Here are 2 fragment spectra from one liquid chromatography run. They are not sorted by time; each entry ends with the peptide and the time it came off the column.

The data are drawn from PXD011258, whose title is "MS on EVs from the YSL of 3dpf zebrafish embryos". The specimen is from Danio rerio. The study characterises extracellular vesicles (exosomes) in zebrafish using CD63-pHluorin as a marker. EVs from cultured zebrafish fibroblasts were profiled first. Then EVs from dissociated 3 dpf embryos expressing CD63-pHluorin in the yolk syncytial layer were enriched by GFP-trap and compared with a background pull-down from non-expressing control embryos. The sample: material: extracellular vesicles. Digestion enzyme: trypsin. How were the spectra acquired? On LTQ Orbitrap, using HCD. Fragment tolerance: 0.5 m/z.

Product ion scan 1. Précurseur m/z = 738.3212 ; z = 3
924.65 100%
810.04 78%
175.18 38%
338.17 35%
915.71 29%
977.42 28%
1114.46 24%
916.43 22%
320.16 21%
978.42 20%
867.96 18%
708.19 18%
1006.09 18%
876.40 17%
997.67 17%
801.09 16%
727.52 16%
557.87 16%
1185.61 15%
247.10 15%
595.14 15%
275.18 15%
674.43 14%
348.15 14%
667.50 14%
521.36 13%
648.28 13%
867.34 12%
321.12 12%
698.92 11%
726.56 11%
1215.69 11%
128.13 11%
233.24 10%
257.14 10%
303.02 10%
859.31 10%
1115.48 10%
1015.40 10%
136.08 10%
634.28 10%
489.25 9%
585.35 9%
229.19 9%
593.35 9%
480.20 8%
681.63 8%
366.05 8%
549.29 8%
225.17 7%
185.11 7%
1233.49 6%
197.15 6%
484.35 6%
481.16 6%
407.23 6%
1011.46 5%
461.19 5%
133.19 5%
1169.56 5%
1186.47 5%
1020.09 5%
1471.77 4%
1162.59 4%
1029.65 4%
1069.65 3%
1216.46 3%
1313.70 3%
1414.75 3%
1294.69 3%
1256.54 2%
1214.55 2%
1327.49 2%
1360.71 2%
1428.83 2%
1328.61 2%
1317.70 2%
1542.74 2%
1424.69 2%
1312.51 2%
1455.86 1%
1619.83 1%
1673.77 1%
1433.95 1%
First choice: [+42.0106]-C[+57.0215]YNDFGTQAHTNQIQSMR (90%)
Fragment ions:
  136.08 Y immonium
  175.18 y1
  197.15 y3^2
  338.17 a2
  348.15 b2-H2O
  366.05 b2
  480.20 b3
  489.25 y8^2
  521.36 y4
  557.87 y9^2
  593.35 y10^2
  595.14 b4
  634.28 y5
  648.28 y11-H2O^2
  698.92 y12-H2O^2
  708.19 y12^2
  726.56 b12^2
  727.52 y13-H2O^2
  801.09 y14-H2O^2
  810.04 y14^2
  867.34 y15^2
  876.40 y7
  924.65 y16^2
  977.42 y8
  978.42 y8 13C
  1006.09 y17^2
  1020.09 b17^2
  1114.46 y9
  1115.48 y9 13C
  1185.61 y10
  1186.47 y10 13C
  1313.70 y11
  1414.75 y12
  1471.77 y13
tR = 61.2 min

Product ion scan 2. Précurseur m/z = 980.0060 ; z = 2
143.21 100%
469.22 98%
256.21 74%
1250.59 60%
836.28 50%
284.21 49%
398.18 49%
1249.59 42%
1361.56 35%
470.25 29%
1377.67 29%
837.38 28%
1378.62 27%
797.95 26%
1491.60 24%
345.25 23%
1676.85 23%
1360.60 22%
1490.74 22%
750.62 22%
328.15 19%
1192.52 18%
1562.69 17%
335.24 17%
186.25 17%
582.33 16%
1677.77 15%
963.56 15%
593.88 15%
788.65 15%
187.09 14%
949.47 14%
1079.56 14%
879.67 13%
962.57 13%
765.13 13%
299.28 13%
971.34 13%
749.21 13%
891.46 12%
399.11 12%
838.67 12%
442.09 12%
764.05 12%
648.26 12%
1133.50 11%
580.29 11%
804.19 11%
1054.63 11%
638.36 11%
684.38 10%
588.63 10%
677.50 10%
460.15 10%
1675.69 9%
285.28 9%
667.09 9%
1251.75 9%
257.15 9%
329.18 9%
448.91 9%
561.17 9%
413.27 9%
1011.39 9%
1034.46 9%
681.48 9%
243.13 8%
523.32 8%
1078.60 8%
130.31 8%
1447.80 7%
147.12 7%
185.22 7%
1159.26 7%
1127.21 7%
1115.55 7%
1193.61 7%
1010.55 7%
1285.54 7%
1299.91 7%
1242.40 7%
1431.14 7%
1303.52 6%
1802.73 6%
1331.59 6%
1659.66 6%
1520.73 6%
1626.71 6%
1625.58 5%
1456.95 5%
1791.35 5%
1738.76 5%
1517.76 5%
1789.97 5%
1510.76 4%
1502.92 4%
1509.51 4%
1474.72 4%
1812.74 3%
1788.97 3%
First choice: [+57.0215]-ILNALQGNEISTSTDPTK (90%)
Fragment ions:
  143.21 a1
  147.12 y1
  256.21 a2
  284.21 b2
  328.15 y3-NH3
  345.25 y3
  398.18 b3
  399.11 b3 13C
  460.15 y4
  469.22 b4
  470.25 b4 13C
  561.17 y5
  582.33 b5
  648.26 y6
  836.28 y8
  837.38 y8 13C
  838.67 y16^2
  949.47 y9
  971.34 prec-H2O^2
  1010.55 b9
  1078.60 y10
  1192.52 y11
  1249.59 y12
  1360.60 y13-NH3
  1377.67 y13
  1378.62 y13 13C
  1490.74 y14
  1491.60 y14 13C
  1675.69 y16
  1788.97 y17
tR = 76.1 min